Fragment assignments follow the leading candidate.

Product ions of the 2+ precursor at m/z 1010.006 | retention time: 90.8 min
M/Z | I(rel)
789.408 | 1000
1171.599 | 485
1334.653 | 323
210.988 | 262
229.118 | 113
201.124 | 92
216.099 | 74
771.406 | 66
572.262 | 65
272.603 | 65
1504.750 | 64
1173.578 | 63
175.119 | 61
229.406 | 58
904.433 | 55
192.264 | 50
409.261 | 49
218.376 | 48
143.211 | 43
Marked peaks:
175.119	y1
789.408	y7
904.433	y8
1171.599	y11
1334.653	y12
1504.750	y14
229.118	b2
572.262	b6
771.406	y7-H2O
201.124	a2
216.099	internal-SQ
Peptide candidates:
  DIASQGIYPAVDPLESTSR (0.90)
Molecular formula: C87H139N23O32 | Share of listed intensity explained: 79% | Observed mass: 2017.997 Da

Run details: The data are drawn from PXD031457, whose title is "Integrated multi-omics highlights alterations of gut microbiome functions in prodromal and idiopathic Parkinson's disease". Experimental condition: organism: human gut metagenome; material: feces. The sample was digested using trypsin. The spectra were recorded on Q Exactive HF.